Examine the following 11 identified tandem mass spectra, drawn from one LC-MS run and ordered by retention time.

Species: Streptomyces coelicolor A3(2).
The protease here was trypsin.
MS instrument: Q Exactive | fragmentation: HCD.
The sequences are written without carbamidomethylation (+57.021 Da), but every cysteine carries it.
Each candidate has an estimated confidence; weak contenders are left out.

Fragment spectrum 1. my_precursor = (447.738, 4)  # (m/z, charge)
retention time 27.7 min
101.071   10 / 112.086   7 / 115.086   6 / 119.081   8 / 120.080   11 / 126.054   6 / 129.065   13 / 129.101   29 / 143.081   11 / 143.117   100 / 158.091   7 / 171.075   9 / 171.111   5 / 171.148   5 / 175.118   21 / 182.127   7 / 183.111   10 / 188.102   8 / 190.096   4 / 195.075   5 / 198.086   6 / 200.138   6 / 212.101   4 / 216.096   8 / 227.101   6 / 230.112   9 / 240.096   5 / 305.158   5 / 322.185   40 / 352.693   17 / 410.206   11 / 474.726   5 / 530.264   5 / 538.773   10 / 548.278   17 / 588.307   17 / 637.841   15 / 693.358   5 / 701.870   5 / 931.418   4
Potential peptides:
#1 GINTQVVKEDRPEFR (confidence 99%)
Formula: C77H126N24O25
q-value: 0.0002
Observed mass: 1786.923 Da
Order not fixed by the main ion series: G1-I2, N3-T4, P12-E13
Explained peaks: 175.118: y1, 322.185: y2, 548.278: y4, 352.693: y5²⁺, 410.206: y6²⁺, 474.726: y7²⁺, 538.773: y8²⁺, 588.307: y9²⁺, 637.841: y10²⁺, 701.870: y11²⁺, 171.111: b2, 158.091: y1-NH3, 305.158: y2-NH3, 530.264: y4-H2O, 931.418: y7-NH3, 693.358: y11-NH3²⁺, 143.117: a2, 188.102: NT-CO internal, 198.086: NT-H2O internal, 212.101: TQ-H2O internal, 216.096: NT internal, 227.101: PE internal, 230.112: TQ internal, 101.071: Imm-Q, 112.086: Imm-R-NH3, 120.080: Imm-F

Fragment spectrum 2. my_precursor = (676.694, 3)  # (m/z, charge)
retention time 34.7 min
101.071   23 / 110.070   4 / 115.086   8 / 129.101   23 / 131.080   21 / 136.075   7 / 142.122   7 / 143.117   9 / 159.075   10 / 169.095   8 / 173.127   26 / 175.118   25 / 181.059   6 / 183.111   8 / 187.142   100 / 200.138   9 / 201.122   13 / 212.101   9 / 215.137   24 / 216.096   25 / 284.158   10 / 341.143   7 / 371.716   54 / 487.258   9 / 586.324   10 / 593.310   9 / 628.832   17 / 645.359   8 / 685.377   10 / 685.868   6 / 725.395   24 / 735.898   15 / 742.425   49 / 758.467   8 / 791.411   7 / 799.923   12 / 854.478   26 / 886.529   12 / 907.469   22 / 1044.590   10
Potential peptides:
#1 TLSQQTLAATGVDPNTRVR (confidence 90%)
Formula: C84H146N28O30
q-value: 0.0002
Observed mass: 2027.060 Da
Order not fixed by the main ion series: T1-L2, S3-Q4, A9-D13, P14-V18
Explained peaks: 175.118: y1, 742.425: y6, 371.716: y6²⁺, 593.310: y11²⁺, 628.832: y12²⁺, 685.377: y13²⁺, 735.898: y14²⁺, 799.923: y15²⁺, 907.469: y17²⁺, 215.137: b2, 725.395: y6-NH3, 791.411: y15-NH3²⁺, 284.158: b3-H2O, 187.142: a2, 131.080: TG-CO internal, 159.075: TG internal, 173.127: LS-CO internal, 183.111: LS-H2O internal, 201.122: LS internal, 212.101: PN internal, 216.096: SQ internal, 101.071: Imm-Q

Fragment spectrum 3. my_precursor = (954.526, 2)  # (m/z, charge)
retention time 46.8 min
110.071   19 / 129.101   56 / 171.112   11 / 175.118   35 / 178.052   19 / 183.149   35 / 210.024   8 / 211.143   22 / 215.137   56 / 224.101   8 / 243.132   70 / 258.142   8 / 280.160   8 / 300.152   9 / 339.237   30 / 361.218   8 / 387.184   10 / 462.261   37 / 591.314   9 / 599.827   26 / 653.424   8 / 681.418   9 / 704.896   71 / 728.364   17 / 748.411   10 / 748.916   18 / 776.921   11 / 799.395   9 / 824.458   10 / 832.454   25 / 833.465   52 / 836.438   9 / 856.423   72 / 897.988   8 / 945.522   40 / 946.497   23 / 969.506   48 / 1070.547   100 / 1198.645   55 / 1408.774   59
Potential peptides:
#1 IELGSPIKTLGAHETSVR (confidence 99%)
Formula: C83H142N24O27
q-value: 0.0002
Observed mass: 1907.037 Da
Order not fixed by the main ion series: P6-I7, H13-E14, S16-V17
Explained peaks: 175.118: y1, 361.218: y3, 462.261: y4, 728.364: y6, 799.395: y7, 856.423: y8, 969.506: y9, 1070.547: y10, 1198.645: y11, 599.827: y11²⁺, 1408.774: y13, 704.896: y13²⁺, 748.411: y14²⁺, 776.921: y15²⁺, 833.465: y16²⁺, 897.988: y17²⁺, 243.132: b2, 824.458: y16-H2O²⁺, 215.137: a2, 945.522: precursor-H2O²⁺, 171.112: LG internal, 183.149: PI-CO internal, 211.143: PI internal, 258.142: LGS internal, 300.152: ELG internal, 339.237: PIK internal, 387.184: ELGS internal, 110.071: Imm-H

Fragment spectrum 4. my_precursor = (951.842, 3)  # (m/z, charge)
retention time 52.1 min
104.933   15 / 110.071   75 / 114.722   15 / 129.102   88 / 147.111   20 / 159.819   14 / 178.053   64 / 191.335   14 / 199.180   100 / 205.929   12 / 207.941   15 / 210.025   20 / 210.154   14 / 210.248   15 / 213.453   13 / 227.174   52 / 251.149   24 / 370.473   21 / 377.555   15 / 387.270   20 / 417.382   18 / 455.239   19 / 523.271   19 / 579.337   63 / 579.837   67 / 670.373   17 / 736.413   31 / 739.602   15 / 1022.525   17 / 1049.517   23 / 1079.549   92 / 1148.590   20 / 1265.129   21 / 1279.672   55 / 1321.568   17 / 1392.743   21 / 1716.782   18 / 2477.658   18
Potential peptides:
#1 LLVGEGDHVEVGQKLTVGATNPHDVLR (confidence 90%)
Formula: C124H205N37O40
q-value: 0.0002
Observed mass: 2852.504 Da
Order not fixed by the main ion series: V3-E10, G12-K14, T16-V17, A19-N21, P22-D24, V25-R27
Explained peaks: 387.270: y3, 736.413: y6, 1022.525: y9, 1079.549: y10, 1279.672: y12, 1392.743: y13, 227.174: b2, 1049.517: b10, 1148.590: b11, 199.180: a2, 110.071: Imm-H

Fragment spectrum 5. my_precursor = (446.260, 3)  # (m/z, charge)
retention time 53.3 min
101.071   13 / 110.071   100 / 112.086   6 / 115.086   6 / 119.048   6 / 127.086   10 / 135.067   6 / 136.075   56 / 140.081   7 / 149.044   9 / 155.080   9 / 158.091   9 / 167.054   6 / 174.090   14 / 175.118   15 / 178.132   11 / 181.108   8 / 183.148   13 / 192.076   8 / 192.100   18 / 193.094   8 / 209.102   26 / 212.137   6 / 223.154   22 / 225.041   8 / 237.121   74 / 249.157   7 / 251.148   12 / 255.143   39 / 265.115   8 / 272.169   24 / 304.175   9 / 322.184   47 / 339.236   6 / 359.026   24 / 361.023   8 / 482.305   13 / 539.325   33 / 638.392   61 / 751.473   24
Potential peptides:
#1 TYLAHIVGPIPR (confidence 99%)
Formula: C63H101N17O15
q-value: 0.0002
Observed mass: 1335.758 Da
Order not fixed by the main ion series: T1-Y2, L3-H5, P9-I10
Explained peaks: 175.118: y1, 272.169: y2, 482.305: y4, 539.325: y5, 638.392: y6, 751.473: y7, 265.115: b2, 158.091: y1-NH3, 255.143: y2-NH3, 237.121: a2, 127.086: GP-CO internal, 155.080: GP internal, 181.108: AH-CO internal, 209.102: AH internal, 223.154: HI-CO internal, 251.148: HI internal, 322.184: LAH internal, 110.071: Imm-H, 112.086: Imm-R-NH3, 136.075: Imm-Y

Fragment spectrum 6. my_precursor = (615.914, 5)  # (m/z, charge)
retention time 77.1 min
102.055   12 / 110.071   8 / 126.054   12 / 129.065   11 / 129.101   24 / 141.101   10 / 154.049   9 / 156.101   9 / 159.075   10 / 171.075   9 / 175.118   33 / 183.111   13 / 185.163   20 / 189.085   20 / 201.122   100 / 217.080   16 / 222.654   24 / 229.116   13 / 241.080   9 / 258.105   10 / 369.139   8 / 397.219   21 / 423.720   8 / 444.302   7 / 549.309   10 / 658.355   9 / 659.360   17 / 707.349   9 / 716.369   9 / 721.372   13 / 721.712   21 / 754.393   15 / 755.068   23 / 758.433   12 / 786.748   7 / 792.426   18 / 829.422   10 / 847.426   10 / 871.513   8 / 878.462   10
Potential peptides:
#1 DLSEEQLVAIREYVDNNIKTEGDLRR (confidence 90%)
Formula: C130H215N39O47
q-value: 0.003
Observed mass: 3074.534 Da
Order not fixed by the main ion series: D1-L2, S3-L7, A9-D15, N16-K19, T20-D23, L24-R25
Explained peaks: 175.118: y1, 444.302: y3, 222.654: y3²⁺, 423.720: y7²⁺, 658.355: y11²⁺, 721.372: y18³⁺, 754.393: y19³⁺, 229.116: b2, 829.422: y7-NH3, 707.349: y12-NH3²⁺, 201.122: a2, 102.055: Imm-E, 721.712: y18³⁺+i

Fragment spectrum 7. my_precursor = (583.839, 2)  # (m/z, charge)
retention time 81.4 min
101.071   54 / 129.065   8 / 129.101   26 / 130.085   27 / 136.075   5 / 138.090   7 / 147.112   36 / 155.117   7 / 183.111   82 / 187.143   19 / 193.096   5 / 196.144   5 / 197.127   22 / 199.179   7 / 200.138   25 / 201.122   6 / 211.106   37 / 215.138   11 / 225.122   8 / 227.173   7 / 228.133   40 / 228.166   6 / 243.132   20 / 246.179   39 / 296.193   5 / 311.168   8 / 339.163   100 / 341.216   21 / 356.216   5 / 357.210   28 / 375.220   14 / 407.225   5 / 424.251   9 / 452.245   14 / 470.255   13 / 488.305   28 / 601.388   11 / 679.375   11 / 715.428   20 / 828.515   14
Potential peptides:
#1 (-17.03)-QVQLNILEVK (confidence 99%)
Formula: C53H91N13O16
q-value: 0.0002
Observed mass: 1165.663 Da
Order not fixed by the main ion series: Q1-V2
Explained peaks: 147.112: y1, 246.179: y2, 375.220: y3, 488.305: y4, 601.388: y5, 715.428: y6, 828.515: y7, 211.106: b2, 339.163: b3, 452.245: b4, 679.375: b6, 129.101: y1-H2O, 130.085: y1-NH3, 357.210: y3-H2O, 193.096: b2-H2O, 183.111: a2, 311.168: a3, 424.251: a4, 199.179: IL-CO internal, 200.138: VQ-CO internal, 215.138: LE-CO internal, 225.122: LE-H2O internal, 227.173: IL internal, 228.133: VQ internal, 243.132: LE internal, 341.216: VQL internal, 356.216: ILE internal, 470.255: NILE internal, 101.071: Imm-Q

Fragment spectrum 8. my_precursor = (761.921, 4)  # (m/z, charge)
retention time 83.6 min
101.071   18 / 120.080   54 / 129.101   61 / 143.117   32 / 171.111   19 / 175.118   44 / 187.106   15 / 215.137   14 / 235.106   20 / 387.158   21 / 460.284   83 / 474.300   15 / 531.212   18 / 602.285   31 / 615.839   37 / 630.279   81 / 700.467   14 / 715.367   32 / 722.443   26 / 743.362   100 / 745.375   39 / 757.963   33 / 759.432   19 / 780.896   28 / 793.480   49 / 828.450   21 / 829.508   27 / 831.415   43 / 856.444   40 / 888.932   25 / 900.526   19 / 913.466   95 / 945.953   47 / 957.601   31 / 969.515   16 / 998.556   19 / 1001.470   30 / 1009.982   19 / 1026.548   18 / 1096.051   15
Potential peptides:
#1 LKELEQIDFEDVAASGLTKKELLVLSR (confidence 90%)
Formula: C136H230N34O44
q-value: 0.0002
Observed mass: 3043.655 Da
Order not fixed by the main ion series: L1-D8, F9-E10, D11-V12, S15-K19, V24-S26
Explained peaks: 175.118: y1, 474.300: y4, 700.467: y6, 829.508: y7, 957.601: y8, 722.443: y13²⁺, 757.963: y14²⁺, 793.480: y15²⁺, 900.526: y17²⁺, 969.515: b8, 101.071: Imm-Q, 120.080: Imm-F
Further peaks fit a co-eluting peptide: RDDGSVLLGLQNDTASGDISRDLADTLAR/4 at m/z 761.88, with 387.158: b3, 460.284: y4, 531.212: b5, 630.279: b6, 743.362: b7, 759.432: y7, 856.444: b8, 913.466: b9, 1026.548: b10

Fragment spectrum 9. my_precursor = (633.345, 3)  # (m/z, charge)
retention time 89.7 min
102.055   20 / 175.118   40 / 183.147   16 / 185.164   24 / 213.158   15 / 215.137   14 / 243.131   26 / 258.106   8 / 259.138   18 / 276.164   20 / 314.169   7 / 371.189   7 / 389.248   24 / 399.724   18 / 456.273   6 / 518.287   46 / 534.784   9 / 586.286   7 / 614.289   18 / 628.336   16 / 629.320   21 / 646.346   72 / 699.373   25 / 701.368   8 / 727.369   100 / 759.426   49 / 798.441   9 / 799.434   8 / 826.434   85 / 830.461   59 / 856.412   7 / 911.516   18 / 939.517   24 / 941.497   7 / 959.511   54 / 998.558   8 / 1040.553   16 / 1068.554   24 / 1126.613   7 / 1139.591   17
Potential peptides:
#1 LVGRDGEVLEALQELTR (confidence 99%)
Formula: C81H140N24O28
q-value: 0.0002
Observed mass: 1897.013 Da
Order not fixed by the main ion series: L1-V2, G3-E7
Explained peaks: 175.118: y1, 276.164: y2, 389.248: y3, 518.287: y4, 646.346: y5, 759.426: y6, 830.461: y7, 959.511: y8, 213.158: b2, 727.369: b7, 826.434: b8, 939.517: b9, 1068.554: b10, 534.784: b10²⁺, 1139.591: b11, 259.138: y2-NH3, 628.336: y5-H2O, 629.320: y5-NH3, 941.497: y8-H2O, 185.164: a2, 699.373: a7, 798.441: a8, 215.137: LT internal, 243.131: LE internal, 258.106: QE internal, 314.169: LEA internal, 371.189: LQE internal, 102.055: Imm-E

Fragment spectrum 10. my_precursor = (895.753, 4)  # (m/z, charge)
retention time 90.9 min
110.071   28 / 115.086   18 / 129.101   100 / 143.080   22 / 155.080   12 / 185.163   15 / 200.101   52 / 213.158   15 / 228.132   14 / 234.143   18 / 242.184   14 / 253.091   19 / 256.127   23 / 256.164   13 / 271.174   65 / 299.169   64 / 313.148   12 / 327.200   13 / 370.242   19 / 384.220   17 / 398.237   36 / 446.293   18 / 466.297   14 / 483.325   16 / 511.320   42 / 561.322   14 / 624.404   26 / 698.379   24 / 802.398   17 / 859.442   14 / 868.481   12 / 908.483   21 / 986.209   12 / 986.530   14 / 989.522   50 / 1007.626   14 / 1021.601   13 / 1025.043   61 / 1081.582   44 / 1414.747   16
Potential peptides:
#1 AAGVVLLKPASPGTGVIAGGPVRAVLECAGIHDVLSK (confidence 90%)
Formula: C159H271N45O46S
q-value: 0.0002
Observed mass: 3578.983 Da
Order not fixed by the main ion series: P9-S11, P12-V16, G19-A29, G30-I31, V34-L35, S36-K37
Explained peaks: 234.143: y2, 446.293: y4, 561.322: y5, 698.379: y6, 868.481: y8, 989.522: y19²⁺, 1025.043: y20²⁺, 1081.582: y21²⁺, 1414.747: y29²⁺, 143.080: b2, 200.101: b3, 299.169: b4, 398.237: b5, 511.320: b6, 624.404: b7, 1007.626: b11, 129.101: y1-H2O, 115.086: a2, 271.174: a4, 370.242: a5, 483.325: a6, 155.080: PG internal, 185.163: VL-CO internal, 213.158: VL internal, 228.132: AGV internal, 242.184: LK internal, 253.091: HD internal, 256.127: PAS internal, 256.164: GVV internal, 313.148: ASPG internal, 327.200: AGVV internal, 384.220: KPAS internal, 110.071: Imm-H

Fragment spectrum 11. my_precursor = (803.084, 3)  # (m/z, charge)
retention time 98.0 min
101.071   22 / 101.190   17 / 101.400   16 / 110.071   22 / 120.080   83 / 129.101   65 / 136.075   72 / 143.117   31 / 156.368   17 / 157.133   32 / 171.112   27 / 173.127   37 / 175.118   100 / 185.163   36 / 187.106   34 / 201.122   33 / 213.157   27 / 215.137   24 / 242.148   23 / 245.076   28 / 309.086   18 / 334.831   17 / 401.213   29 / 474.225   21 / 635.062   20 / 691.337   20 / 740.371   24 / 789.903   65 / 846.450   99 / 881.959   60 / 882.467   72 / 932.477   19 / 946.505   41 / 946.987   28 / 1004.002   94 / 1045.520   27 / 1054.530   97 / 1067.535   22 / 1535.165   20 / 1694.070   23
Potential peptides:
#1 VSITDEALVQAATLADRYISDR (confidence 90%)
Formula: C103H171N29O37
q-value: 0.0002
Observed mass: 2406.230 Da
Order not fixed by the main ion series: V1-S2, Q10-D21
Explained peaks: 175.118: y1, 740.371: y13²⁺, 789.903: y14²⁺, 846.450: y15²⁺, 881.959: y16²⁺, 946.505: y17²⁺, 1004.002: y18²⁺, 1054.530: y19²⁺, 187.106: b2, 1045.520: y19-H2O²⁺, 173.127: SI-CO internal, 185.163: LV-CO internal, 201.122: SI internal, 213.157: LV internal, 215.137: IT internal, 245.076: DE internal, 101.071: Imm-Q, 136.075: Imm-Y, 882.467: y16²⁺+i